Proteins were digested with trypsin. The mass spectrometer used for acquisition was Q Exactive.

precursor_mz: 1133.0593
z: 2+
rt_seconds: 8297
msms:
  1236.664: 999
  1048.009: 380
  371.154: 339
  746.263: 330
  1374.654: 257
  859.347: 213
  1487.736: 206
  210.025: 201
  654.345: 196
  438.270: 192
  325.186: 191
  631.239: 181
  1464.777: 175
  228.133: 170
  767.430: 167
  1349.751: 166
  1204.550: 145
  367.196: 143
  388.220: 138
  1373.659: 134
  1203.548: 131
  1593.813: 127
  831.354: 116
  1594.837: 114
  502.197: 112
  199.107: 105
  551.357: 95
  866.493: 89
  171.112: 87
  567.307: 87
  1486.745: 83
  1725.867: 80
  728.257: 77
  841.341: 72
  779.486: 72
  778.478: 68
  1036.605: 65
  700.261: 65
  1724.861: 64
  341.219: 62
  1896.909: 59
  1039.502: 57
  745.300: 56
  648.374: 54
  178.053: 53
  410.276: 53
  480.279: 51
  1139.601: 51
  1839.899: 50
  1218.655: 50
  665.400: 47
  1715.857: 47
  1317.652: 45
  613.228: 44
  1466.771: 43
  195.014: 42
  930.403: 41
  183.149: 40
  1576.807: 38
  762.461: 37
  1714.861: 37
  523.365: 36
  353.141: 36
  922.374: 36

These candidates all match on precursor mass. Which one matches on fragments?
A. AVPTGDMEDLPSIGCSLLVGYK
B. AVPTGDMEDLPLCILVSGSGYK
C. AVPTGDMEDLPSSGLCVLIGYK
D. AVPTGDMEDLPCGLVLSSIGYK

D - AVPTGDMEDLPCGLVLSSIGYK. The counts of b and y ions that match are 11 for A, 11 for B, 12 for C and 17 for D.

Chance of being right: 99%
Explained peaks:
1236.664,y12+
1048.009,y20++
371.154,internal PTGD
654.345,y6+
631.239,internal PTGDME
1464.777,y14+
767.430,y7+
1349.751,y13+
367.196,y3+
1593.813,y15+
502.197,internal PTGDM
866.493,y8+
171.112,b2+
567.307,y5+
1725.867,y16+ 13C
1036.605,y10+
1724.861,y16+
1896.909,y18+
1039.502,y20-NH3++
480.279,y4+
1139.601,y11+
1839.899,y17+
1218.655,y12-H2O+
1576.807,y15-NH3+